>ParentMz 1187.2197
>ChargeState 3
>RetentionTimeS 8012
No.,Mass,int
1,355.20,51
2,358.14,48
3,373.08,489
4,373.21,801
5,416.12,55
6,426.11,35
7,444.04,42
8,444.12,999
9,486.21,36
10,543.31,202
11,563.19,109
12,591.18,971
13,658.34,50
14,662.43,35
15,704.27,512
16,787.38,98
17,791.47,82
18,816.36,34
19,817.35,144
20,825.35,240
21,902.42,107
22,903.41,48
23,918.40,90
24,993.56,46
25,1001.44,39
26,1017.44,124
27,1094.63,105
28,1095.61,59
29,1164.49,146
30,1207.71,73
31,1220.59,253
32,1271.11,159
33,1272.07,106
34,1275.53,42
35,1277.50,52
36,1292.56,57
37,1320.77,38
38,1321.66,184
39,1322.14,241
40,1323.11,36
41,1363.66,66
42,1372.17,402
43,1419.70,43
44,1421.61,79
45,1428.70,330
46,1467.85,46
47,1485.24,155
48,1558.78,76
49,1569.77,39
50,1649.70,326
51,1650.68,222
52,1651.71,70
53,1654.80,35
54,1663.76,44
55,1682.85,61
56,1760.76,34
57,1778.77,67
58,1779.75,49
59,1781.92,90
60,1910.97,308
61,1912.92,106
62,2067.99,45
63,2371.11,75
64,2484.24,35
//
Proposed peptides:
#1 C(pyrocam)GDGAFLLTTTPRPVIVEPMEQFDDEDGLPEK (moderate)
Measured neutral mass: 3558.637 Da
Peak labels: 373.21: y3 | 543.31: y5 | 658.34: y6 | 787.38: y7 | 902.42: y8 | 1017.44: y9 | 1164.49: y10 | 1292.56: y11 | 1421.61: y12 | 1649.70: y14 | 825.35: y14++ | 1220.59: y21++ | 1271.11: y22++ | 1372.17: y24++ | 1428.70: y25++ | 1485.24: y26++ | 1558.78: y27++ | 373.08: b4 | 444.12: b5 | 591.18: b6 | 704.27: b7 | 817.35: b8 | 918.40: b9 | 1569.77: b15 | 1682.85: b16 | 1781.92: b17 | 1910.97: b18 | 355.20: y3-H2O | 1275.53: y11-NH3 | 816.36: y14-H2O++ | 1363.66: y24-NH3++ | 1419.70: y25-H2O++ | 426.11: b5-H2O | 1001.44: b10-H2O | 416.12: a5 | 563.19: a6 | 358.14: int EPM | 662.43: int PRPVIV

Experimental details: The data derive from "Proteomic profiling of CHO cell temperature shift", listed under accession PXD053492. The sample was taken from Cricetulus griseus. Experimental condition: strain: CHO-K1 (monoclonal antibody producing); material: cells; medium: SFM-II; treatment: temperature shift to 31 °C. Digestion protease: trypsin. Instrument: Orbitrap Eclipse (fragmentation by HCD).